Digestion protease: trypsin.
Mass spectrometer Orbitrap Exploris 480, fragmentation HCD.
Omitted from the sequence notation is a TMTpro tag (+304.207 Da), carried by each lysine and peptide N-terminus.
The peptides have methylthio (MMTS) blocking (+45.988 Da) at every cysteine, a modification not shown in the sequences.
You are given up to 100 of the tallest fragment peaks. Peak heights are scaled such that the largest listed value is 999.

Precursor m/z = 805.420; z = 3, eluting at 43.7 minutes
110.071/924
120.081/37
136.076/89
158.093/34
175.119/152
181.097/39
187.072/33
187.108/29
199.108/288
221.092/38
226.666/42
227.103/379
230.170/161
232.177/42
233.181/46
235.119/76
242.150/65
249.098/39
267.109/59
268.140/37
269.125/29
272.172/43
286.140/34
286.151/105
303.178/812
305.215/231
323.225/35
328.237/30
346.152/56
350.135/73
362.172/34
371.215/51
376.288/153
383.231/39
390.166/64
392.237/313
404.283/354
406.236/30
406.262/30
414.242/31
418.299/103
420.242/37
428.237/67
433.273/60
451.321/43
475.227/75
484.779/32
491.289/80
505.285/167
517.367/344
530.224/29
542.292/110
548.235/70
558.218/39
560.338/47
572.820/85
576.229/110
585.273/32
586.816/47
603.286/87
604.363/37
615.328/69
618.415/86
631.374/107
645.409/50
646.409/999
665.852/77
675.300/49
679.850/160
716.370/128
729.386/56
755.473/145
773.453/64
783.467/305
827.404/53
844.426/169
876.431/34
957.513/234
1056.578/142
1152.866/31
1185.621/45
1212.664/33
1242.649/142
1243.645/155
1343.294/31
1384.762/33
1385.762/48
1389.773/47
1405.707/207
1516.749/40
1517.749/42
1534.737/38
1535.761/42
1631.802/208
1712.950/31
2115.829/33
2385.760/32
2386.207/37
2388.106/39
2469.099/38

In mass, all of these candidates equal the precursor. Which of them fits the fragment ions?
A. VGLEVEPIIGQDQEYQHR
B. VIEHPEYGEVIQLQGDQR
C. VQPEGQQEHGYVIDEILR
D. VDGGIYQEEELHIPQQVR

(B)
Matched fragment ions of the b and y series: 2 for A, 23 for B, 2 for C and 2 for D.

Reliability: confident, 99%
Marked peaks:
- immonium H, 110.07
- immonium Y, 136.08
- y1-NH3, 158.09
- y1, 175.12
- internal-GE, 187.07
- internal-PE-CO, 199.11
- internal-YG, 221.09
- internal-PE, 227.10
- internal-HP, 235.12
- internal-IQ, 242.15
- internal-EH-H2O, 249.10
- internal-EH, 267.11
- internal-GEV, 286.14
- y2-NH3, 286.15
- y2, 303.18
- whole tag, 305.22
- internal-EYG, 350.14
- a1, 376.29
- b4-H2O(2+), 383.23
- internal-PEY, 390.17
- b4(2+), 392.24
- b1, 404.28
- y4, 475.23
- b6(2+), 505.29
- b2, 517.37
- internal-PEYGE, 576.23
- y5-H2O, 585.27
- b7(2+), 586.82
- y5, 603.29
- b8(2+), 615.33
- a3, 618.42
- b3, 646.41
- internal-PEYGEV, 675.30
- b9(2+), 679.85
- y6, 716.37
- b10(2+), 729.39
- a4, 755.47
- b4, 783.47
- y7-NH3, 827.40
- y7, 844.43
- y8, 957.51
- y9, 1056.58
- y10, 1185.62
- y11, 1242.65
- y11 isotope, 1243.65
- y12, 1405.71
- y13-H2O, 1516.75
- y13-H2O isotope, 1517.75
- y13, 1534.74
- y14, 1631.80